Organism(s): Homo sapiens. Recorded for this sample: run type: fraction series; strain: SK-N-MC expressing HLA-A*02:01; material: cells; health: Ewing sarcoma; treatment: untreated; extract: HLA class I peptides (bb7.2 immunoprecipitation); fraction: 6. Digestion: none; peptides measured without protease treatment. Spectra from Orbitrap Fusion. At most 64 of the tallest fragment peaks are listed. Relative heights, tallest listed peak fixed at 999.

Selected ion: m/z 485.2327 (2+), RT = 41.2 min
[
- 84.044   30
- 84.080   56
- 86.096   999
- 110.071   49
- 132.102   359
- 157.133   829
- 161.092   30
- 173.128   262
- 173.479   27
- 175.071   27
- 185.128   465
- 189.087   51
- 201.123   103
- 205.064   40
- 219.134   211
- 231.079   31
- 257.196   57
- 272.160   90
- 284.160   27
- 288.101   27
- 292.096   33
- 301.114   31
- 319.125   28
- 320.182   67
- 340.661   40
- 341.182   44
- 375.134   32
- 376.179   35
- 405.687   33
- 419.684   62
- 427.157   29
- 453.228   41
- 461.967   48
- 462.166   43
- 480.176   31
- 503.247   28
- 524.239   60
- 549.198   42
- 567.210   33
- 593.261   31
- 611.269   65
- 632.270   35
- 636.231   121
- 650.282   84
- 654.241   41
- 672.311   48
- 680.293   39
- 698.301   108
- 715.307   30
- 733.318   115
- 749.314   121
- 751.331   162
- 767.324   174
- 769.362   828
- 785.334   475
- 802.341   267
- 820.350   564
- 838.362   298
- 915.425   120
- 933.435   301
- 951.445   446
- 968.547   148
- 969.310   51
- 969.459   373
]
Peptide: ALSSSGM(+15.99)TSI (confidence 99%)
Modifications: oxidation on M7
Matched intensity: 63%
Bond coverage: 8 of 9
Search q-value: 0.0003
Source protein: YTH domain-containing family protein 3 (YTHDF3, Q7Z739)
Location: 211-220
Organism: Homo sapiens
Residues the ladder does not order: A1-L2
Labelled peaks:
y1 +I	132.102
y2 +S	219.134
y3 +T	320.182
y5 +GM(+15.99)	524.239
y6 +S	611.269
y7 +S	698.301
y8 +S	785.334
b2 +AL	185.128
b3 +S	272.160
b6 +SSG	503.247
b7 +M(+15.99)	650.282
b8 +T	751.331
b9 +S	838.362
y2-H2O	201.123
y6-H2O	593.261
y7-H2O	680.293
y8-H2O	767.324
b4-H2O	341.182
b7-H2O	632.270
b8-H2O	733.318
b9-H2O	820.350
a2	157.133
precursor	969.459
internal TS-CO	161.092
internal SS	175.071
internal TS	189.087
internal GM(+15.99)	205.064
internal SGM(+15.99)	292.096
internal SSSG	319.125
imm. L/I	86.096